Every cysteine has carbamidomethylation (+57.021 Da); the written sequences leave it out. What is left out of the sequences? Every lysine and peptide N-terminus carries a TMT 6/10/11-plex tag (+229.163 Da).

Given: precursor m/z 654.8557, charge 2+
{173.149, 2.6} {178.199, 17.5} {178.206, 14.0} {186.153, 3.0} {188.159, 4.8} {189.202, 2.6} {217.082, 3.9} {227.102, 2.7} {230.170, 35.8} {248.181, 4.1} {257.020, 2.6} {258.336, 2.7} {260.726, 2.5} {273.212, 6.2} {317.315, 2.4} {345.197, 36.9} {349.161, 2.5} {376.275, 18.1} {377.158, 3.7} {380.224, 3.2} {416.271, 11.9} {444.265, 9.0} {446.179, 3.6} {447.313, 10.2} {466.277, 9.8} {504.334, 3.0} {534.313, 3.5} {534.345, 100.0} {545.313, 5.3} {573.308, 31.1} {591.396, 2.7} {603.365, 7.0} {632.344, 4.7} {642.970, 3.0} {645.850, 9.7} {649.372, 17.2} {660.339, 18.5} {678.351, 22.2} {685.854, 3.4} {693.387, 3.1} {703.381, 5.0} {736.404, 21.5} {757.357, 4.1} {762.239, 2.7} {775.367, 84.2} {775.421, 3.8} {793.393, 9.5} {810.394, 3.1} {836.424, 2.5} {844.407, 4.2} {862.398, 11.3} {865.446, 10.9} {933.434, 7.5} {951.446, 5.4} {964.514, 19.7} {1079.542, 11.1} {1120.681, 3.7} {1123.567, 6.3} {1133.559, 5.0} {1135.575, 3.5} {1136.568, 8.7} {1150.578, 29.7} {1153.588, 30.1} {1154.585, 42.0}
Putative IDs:
1. DVESDSAK (0.99)
Modified residues: only the fixed ones | Error: -0.5 ppm | Intensity explained: 60% | Cleavages seen: 7 of 7 | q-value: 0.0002 | Protein match: Protein disulfide-isomerase (P4hb, P09103) | Measured neutral mass: 1307.697 Da | Stretches of unproven order: none
Fragment ions: internal-ES (217.082) | intact tag (230.170) | b1+ (345.197) | y1+ (376.275) | a2+ (416.271) | b2+ (444.265) | y2+ (447.313) | y3+ (534.345) | a3+ (545.313) | b3+ (573.308) | y4-NH3+ (632.344) | precursor-H2O++ (645.850) | y4+ (649.372) | b4+ (660.339) | y5+ (736.404) | b5-H2O+ (757.357) | b5+ (775.367) | b6+ (862.398) | y6+ (865.446) | b7+ (933.434) | y7+ (964.514)

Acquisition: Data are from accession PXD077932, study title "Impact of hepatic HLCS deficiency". organism=Mus musculus. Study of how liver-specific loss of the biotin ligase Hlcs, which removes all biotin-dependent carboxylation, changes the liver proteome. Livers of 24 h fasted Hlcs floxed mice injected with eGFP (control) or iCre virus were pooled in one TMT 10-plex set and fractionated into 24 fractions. The peptides come from proteins digested with trypsin. Instrument: Orbitrap Fusion Lumos; fragmentation: HCD.